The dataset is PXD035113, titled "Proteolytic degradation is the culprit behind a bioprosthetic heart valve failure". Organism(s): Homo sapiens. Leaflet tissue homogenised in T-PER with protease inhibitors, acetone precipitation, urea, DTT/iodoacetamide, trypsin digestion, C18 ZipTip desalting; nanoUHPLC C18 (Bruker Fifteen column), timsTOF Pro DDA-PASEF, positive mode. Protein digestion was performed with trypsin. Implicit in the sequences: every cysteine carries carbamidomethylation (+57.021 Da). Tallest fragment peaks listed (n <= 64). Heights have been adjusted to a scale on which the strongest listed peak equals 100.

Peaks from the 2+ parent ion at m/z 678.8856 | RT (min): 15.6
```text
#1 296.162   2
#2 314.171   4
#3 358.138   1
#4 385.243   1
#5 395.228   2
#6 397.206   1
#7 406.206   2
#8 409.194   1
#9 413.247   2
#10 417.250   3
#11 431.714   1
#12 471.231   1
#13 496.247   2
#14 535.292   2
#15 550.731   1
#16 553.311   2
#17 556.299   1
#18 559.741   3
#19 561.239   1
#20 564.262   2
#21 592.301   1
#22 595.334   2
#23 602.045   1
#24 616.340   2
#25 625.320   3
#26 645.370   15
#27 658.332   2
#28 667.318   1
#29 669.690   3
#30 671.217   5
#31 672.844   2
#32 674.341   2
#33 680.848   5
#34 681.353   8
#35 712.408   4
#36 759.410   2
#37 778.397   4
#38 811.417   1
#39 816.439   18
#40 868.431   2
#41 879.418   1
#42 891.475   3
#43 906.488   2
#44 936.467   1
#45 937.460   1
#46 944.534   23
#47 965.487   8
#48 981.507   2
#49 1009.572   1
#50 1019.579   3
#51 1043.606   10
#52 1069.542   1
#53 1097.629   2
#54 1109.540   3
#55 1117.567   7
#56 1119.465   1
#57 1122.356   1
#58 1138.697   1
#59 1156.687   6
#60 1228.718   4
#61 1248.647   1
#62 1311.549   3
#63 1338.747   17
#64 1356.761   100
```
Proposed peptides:
1) EALVKGNPPIYR - 0.99
Formula: C62H101N17O17 | Monoisotopic mass: 1355.7561 Da | Explained intensity: 60% | Bonds covered: 8 of 11 | From protein: Complement C5 (C5, P01031) | Protein positions: 1215-1226 | Precursor neutral mass: 1355.757 Da | Residues the ladder does not order: E1-A2, Y11-R12
Matched peaks:
parent: 1356.761
y8: 944.534
y7: 816.439
y5: 645.370
y9: 1043.606
y10: 1156.687
b3: 314.171
b7: 712.408
b10: 1019.579
b4: 413.247
y6: 759.410
b4-H2O: 395.228
b9: 906.488
b3-H2O: 296.162
a4: 385.243